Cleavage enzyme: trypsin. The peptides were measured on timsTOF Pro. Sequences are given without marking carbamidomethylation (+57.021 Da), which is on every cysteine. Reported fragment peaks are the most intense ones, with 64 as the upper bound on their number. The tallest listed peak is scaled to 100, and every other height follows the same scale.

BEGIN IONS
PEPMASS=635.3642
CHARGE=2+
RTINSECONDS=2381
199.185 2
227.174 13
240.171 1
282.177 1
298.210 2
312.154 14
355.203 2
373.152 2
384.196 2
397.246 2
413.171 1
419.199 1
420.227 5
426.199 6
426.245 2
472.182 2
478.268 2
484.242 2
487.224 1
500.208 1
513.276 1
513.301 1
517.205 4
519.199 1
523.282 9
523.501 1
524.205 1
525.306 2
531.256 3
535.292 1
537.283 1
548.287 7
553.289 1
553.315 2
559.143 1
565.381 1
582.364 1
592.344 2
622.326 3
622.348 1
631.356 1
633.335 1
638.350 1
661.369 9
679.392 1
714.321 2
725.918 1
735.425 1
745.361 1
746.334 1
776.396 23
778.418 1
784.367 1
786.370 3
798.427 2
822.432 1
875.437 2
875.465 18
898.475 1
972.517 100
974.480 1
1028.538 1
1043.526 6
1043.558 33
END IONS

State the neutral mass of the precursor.
1268.714 Da, the result of (m/z minus 1.00728) times 2.

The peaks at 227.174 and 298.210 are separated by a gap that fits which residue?
Delta = 71.036; match: alanine (A) (residue mass 71.037).

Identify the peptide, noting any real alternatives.
LLAPVDLQCLK
Certainty: near certain, 99%

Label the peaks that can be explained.
y3 at 420.227; y4 at 548.287; y5 at 661.369; y6 at 776.396; y7 at 875.465; y8 at 972.517; y9 at 1043.558; b2 at 227.174; b3 at 298.210; y4-NH3 at 531.256; y9-H2O^2 at 513.276; internal-PVD at 312.154; internal-DLQC at 517.205

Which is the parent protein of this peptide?
Fumarylacetoacetate hydrolase family protein (xylX, A0A0H3C4T2), residues 88 to 98.

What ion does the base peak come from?
The peak at m/z 972.517 comes from y8, that is, the last 8 residues (PVDLQCLK), charge 1+.

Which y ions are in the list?
y3, y4, y5, y6, y7, y8 and y9.